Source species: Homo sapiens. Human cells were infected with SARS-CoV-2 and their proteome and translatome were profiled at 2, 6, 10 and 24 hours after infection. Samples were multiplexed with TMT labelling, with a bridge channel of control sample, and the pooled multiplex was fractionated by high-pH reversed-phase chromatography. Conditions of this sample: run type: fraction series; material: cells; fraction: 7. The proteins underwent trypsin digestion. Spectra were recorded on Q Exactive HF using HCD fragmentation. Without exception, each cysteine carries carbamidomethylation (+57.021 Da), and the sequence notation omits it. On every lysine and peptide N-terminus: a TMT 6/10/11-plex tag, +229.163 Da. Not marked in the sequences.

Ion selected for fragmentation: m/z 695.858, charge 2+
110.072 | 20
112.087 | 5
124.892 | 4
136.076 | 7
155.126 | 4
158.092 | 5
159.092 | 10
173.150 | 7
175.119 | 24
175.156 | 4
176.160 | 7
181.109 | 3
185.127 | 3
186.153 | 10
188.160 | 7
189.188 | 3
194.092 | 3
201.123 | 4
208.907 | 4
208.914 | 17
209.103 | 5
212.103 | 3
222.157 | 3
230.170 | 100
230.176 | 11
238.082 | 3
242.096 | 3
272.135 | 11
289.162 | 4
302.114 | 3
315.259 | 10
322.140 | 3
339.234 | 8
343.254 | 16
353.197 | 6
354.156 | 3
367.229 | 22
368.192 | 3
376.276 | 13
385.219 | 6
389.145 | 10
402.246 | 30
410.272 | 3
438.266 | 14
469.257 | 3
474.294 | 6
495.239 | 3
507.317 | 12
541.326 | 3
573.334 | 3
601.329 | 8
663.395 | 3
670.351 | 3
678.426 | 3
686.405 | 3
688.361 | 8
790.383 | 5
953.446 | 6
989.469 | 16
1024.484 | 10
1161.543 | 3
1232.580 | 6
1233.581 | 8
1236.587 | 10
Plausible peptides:
#1 HAYSWDINR 0.99
Elemental formula: C60[13C]4H92N17[15N]O17
Monoisotopic mass: 1389.6992 Da
Share of listed intensity explained: 62%
Protein's organism: Homo sapiens
Order not fixed by the main ion series: W5-D6
Assigned peaks:
110.072 | 20 <Imm-H>
112.087 | 5 <Imm-R-NH3>
124.892 | 4 <n/a>
136.076 | 7 <Imm-Y>
155.126 | 4 <n/a>
158.092 | 5 <y1-NH3>
159.092 | 10 <Imm-W>
173.150 | 7 <n/a>
175.119 | 24 <y1>
175.156 | 4 <n/a>
176.160 | 7 <n/a>
181.109 | 3 <n/a>
185.127 | 3 <n/a>
186.153 | 10 <n/a>
188.160 | 7 <n/a>
189.188 | 3 <n/a>
194.092 | 3 <n/a>
201.123 | 4 <n/a>
208.907 | 4 <n/a>
208.914 | 17 <n/a>
209.103 | 5 <n/a>
212.103 | 3 <n/a>
222.157 | 3 <n/a>
230.170 | 100 <tag ion>
230.176 | 11 <n/a>
238.082 | 3 <n/a>
242.096 | 3 <n/a>
272.135 | 11 <y2-NH3>
289.162 | 4 <y2>
302.114 | 3 <int WD>
315.259 | 10 <n/a>
322.140 | 3 <int AYS>
339.234 | 8 <a1>
343.254 | 16 <n/a>
353.197 | 6 <n/a>
354.156 | 3 <n/a>
367.229 | 22 <b1>
368.192 | 3 <n/a>
376.276 | 13 <n/a>
385.219 | 6 <y3-NH3>
389.145 | 10 <int SWD>
402.246 | 30 <y3>
410.272 | 3 <a2>
438.266 | 14 <b2>
469.257 | 3 <n/a>
474.294 | 6 <n/a>
495.239 | 3 <b6(2+)>
507.317 | 12 <n/a>
541.326 | 3 <n/a>
573.334 | 3 <a3>
601.329 | 8 <b3>
663.395 | 3 <n/a>
670.351 | 3 <b4-H2O>
678.426 | 3 <n/a>
686.405 | 3 <n/a>
688.361 | 8 <b4>
790.383 | 5 <y6>
953.446 | 6 <y7>
989.469 | 16 <b6>
1024.484 | 10 <y8>
1161.543 | 3 <n/a>
1232.580 | 6 <n/a>
1233.581 | 8 <n/a>
1236.587 | 10 <n/a>